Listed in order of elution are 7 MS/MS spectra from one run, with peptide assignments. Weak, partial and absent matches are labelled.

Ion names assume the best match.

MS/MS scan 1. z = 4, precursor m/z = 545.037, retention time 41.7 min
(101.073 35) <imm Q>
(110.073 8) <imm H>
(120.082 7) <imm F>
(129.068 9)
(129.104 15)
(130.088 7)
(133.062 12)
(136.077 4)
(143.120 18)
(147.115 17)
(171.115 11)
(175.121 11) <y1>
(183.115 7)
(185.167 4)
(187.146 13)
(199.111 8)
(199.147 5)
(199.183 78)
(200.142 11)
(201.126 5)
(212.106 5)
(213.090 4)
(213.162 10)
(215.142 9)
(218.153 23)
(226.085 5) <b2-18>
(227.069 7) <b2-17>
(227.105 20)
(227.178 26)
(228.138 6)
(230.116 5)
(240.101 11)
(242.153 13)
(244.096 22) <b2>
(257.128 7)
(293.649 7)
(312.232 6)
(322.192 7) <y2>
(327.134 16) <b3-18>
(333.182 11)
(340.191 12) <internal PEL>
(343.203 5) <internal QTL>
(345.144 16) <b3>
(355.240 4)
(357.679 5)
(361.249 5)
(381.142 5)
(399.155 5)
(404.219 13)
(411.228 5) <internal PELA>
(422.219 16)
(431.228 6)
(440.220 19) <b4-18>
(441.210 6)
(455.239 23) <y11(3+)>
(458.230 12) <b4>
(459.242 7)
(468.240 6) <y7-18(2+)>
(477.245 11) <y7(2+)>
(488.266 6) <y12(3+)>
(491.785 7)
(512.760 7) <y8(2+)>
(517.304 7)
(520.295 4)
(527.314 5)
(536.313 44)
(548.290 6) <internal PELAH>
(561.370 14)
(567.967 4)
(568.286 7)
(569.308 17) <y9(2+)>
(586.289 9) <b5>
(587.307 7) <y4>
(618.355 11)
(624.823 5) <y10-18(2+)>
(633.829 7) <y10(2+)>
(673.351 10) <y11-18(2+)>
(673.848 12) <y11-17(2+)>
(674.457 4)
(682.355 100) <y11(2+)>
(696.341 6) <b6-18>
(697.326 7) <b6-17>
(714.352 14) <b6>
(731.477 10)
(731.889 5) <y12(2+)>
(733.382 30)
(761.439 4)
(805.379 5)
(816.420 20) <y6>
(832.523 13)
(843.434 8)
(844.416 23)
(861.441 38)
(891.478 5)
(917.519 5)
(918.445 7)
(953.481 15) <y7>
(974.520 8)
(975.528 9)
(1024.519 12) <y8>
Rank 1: DQTLQQVPELAHTQQHFR via the M+1 peak [0.99]
Modifications: none
Calculated monoisotopic mass: 2175.0821 Da
Organism: Leuconostoc gelidum

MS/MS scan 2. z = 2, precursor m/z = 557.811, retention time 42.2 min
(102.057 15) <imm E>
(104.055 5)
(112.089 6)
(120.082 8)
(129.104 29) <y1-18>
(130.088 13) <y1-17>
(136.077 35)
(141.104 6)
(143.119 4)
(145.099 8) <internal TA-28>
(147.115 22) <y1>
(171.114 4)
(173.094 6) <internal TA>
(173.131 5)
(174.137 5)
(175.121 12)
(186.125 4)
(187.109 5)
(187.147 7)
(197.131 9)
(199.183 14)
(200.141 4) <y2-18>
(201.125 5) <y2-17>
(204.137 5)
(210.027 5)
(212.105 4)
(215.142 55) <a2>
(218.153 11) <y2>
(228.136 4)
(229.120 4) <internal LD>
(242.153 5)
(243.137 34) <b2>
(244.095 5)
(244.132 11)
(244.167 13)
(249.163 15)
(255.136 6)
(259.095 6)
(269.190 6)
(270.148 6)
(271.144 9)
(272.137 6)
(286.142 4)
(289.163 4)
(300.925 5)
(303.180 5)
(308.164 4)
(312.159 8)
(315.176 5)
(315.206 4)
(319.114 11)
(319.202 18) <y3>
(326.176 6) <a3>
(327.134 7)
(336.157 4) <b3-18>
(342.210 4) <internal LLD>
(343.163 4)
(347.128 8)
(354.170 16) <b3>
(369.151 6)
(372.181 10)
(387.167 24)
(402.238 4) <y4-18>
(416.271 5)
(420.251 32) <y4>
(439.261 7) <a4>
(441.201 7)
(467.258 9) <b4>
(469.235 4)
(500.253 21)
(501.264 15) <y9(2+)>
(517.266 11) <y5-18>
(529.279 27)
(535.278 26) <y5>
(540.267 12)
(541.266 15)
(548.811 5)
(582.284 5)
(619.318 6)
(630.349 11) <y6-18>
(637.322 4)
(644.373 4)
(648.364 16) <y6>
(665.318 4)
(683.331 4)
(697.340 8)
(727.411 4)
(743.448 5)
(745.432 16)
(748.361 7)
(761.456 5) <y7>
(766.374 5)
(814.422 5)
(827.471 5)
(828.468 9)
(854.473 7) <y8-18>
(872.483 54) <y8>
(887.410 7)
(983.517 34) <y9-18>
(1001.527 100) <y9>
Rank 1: IEE[-18.0106]LLDTTAK [0.90]
Modifications: dehydration on E3
Calculated monoisotopic mass: 1113.5918 Da

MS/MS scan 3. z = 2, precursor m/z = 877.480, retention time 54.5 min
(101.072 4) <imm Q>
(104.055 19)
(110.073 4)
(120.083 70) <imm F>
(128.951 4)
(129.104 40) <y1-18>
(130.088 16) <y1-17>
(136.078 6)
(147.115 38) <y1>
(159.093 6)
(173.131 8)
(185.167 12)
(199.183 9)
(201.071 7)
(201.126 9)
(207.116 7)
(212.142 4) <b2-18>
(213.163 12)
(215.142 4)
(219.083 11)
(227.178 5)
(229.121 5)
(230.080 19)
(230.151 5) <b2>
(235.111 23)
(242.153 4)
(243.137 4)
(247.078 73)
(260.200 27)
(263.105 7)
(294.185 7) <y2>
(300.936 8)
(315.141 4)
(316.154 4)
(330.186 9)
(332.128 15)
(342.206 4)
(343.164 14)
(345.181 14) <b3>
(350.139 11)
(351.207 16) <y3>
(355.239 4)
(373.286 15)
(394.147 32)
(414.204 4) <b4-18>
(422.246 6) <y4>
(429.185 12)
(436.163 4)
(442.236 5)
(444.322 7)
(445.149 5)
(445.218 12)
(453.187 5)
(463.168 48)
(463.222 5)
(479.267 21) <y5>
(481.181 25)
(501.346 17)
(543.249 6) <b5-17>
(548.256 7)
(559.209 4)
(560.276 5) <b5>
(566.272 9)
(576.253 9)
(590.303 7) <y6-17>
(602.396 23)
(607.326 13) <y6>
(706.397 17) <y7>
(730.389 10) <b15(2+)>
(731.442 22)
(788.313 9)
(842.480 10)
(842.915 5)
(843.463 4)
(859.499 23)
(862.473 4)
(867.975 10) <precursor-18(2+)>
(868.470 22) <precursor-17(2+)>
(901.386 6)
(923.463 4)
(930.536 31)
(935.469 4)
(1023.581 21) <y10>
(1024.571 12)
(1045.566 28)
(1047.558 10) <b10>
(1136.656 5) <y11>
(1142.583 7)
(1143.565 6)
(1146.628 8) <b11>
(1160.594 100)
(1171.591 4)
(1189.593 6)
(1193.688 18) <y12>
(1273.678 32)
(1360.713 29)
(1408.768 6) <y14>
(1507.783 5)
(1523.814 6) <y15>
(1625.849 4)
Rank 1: KTDSQGLFGIVQGAGFK via the M+1 peak [0.99]
Modifications: none
Calculated monoisotopic mass: 1751.9206 Da

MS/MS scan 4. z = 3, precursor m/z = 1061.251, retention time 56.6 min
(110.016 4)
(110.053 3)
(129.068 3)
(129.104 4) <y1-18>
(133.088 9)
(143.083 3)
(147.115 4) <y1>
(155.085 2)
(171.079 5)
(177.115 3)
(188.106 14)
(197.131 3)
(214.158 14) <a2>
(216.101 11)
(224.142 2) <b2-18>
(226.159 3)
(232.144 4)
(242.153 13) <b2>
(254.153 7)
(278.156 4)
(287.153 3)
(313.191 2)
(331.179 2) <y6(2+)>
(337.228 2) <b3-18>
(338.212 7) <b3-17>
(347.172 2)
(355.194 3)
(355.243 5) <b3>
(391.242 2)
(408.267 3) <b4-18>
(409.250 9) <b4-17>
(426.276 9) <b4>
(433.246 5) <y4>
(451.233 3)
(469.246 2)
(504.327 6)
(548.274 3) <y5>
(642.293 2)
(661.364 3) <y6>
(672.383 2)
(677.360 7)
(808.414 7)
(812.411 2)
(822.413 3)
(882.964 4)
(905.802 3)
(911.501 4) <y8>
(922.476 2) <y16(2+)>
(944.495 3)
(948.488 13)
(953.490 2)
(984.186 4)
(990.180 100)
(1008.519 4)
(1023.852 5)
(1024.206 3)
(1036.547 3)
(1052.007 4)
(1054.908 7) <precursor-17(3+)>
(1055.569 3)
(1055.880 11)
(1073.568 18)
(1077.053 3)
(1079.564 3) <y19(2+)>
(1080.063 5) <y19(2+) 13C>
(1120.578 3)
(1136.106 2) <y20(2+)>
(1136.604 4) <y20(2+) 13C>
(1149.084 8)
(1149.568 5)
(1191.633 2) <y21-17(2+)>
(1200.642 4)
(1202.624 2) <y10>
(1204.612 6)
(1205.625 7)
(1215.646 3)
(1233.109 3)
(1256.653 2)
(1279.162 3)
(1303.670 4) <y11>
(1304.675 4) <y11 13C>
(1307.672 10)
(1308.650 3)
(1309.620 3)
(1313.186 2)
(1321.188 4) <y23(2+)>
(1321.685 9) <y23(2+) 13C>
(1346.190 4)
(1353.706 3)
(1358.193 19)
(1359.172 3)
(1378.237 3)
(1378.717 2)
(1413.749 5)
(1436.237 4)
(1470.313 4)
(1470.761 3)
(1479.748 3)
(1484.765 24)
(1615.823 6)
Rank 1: QIIAINQQLSNLNAQNITYQHLLDQSAK via the M+2 peak [0.35]; or QIIAINQQLSN[+0.9840]LNAQNITYQHLLDQSAK via the M+1 peak [0.25]; or QIIAIN[+0.9840]QQLSNLNAQNITYQHLLDQSAK via the M+1 peak [0.10]; or QIIAINQQ[+0.9840]LSNLNAQNITYQHLLDQSAK via the M+1 peak [0.05]

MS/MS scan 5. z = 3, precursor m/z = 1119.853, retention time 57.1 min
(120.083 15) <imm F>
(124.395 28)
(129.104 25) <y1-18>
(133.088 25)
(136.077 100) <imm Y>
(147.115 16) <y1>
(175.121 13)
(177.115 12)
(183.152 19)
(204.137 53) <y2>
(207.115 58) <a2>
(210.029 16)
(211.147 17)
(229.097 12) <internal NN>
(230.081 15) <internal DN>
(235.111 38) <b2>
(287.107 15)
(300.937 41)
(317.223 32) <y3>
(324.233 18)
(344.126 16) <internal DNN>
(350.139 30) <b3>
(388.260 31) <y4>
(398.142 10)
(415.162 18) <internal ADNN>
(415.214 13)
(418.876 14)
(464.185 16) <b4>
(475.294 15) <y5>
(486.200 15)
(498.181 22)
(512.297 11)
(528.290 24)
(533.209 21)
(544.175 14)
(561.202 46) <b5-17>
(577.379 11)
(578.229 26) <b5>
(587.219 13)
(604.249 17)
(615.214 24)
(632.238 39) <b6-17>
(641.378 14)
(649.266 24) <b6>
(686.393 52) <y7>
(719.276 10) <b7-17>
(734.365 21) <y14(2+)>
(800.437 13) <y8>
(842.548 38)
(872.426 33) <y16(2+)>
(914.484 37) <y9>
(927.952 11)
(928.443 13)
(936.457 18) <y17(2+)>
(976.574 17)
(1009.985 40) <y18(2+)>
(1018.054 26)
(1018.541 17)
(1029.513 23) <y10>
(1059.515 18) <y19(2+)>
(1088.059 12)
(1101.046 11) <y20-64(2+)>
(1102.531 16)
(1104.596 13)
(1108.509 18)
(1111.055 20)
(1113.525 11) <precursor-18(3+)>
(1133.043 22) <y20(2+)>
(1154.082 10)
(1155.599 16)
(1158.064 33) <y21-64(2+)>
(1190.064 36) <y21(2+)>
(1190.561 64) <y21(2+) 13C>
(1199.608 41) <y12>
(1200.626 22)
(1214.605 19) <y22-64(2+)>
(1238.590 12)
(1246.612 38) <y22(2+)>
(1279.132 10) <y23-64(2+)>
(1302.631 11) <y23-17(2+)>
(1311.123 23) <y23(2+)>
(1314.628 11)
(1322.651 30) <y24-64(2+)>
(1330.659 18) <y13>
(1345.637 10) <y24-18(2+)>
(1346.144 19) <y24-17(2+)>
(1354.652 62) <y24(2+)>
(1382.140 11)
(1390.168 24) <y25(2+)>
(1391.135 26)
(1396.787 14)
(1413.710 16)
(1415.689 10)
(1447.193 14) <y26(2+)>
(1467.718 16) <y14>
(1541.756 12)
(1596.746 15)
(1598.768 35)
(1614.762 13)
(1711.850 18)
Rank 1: YADNNASELNM[+15.9949]VFQFEHMGLDNNPNSALGK via the M+1 peak [0.99]
Modifications: oxidation on M11
Calculated monoisotopic mass: 3355.4874 Da
Organism: Leuconostoc gelidum

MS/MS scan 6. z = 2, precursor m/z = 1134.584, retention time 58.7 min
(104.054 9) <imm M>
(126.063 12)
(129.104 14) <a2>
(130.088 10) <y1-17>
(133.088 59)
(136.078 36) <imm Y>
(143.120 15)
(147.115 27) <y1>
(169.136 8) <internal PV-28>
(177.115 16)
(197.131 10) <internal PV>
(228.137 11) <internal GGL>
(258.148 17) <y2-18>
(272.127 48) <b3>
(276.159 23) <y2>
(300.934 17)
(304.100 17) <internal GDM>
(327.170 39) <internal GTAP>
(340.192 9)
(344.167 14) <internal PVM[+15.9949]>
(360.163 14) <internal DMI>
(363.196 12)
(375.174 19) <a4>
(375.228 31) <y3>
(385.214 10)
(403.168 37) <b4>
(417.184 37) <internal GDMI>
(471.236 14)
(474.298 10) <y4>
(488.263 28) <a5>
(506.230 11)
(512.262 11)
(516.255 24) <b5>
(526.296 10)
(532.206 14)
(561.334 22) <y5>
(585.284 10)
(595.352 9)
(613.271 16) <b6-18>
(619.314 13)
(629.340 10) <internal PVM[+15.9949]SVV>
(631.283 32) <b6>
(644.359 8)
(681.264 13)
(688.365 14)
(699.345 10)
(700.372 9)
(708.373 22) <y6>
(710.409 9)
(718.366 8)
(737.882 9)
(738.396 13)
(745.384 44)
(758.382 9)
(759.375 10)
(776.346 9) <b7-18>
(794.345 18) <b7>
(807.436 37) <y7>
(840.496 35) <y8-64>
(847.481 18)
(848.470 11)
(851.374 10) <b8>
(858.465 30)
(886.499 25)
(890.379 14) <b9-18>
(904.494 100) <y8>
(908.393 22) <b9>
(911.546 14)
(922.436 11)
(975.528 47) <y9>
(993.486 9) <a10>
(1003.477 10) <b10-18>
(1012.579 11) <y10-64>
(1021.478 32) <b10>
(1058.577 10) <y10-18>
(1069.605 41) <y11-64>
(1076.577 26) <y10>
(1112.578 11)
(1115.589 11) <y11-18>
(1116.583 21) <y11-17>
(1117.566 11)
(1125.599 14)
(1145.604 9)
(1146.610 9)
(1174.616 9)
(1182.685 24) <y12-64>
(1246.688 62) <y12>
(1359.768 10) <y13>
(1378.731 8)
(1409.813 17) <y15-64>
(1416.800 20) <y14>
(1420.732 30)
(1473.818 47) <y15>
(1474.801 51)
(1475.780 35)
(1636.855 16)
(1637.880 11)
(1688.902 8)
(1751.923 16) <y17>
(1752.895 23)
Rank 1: VGDMIDYGGLLGTAPVM[+15.9949]SVVEK via the M+1 peak [0.99]
Modifications: oxidation on M17
Calculated monoisotopic mass: 2266.1225 Da
Organism: Leuconostoc gelidum

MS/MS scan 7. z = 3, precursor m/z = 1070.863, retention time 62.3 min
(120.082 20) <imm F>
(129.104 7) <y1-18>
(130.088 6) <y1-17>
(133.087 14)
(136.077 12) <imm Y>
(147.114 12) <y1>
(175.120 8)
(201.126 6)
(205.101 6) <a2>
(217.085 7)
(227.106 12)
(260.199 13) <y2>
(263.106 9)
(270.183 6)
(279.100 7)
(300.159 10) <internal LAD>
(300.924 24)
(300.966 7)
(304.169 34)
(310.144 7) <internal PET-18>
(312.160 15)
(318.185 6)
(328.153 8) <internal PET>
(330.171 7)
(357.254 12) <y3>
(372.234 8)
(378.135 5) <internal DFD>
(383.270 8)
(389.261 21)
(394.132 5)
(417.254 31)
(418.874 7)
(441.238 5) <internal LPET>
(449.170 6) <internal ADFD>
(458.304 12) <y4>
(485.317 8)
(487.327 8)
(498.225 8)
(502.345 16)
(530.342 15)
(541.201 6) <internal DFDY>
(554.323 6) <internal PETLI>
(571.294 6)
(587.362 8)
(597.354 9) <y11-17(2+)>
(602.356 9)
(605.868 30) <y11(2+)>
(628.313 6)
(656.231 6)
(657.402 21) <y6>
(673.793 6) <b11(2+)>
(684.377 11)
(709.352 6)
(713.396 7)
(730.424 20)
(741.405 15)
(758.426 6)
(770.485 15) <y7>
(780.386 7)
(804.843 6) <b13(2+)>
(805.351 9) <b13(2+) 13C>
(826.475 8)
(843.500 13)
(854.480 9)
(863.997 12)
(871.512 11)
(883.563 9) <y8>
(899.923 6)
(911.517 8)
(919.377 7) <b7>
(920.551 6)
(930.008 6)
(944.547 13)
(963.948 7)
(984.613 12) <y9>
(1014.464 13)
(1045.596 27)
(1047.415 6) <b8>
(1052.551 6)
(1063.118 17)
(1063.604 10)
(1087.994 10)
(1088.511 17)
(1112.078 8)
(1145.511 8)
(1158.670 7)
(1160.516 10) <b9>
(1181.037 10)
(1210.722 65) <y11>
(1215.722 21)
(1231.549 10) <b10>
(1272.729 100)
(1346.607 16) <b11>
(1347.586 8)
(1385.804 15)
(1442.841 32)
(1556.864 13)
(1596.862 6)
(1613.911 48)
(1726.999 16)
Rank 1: MTEEQHYQLADFDYDLPETLIAQTPLK via the M+1 peak [0.99]
Modifications: none
Calculated monoisotopic mass: 3208.5274 Da

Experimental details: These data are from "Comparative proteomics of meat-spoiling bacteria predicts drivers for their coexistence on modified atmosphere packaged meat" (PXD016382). Recorded for this sample: material: bacterial cells; medium: meat simulation medium; time: exponential growth phase. Cleaved with trypsin. Fragmentation: HCD; instrument: Q Exactive HF-X.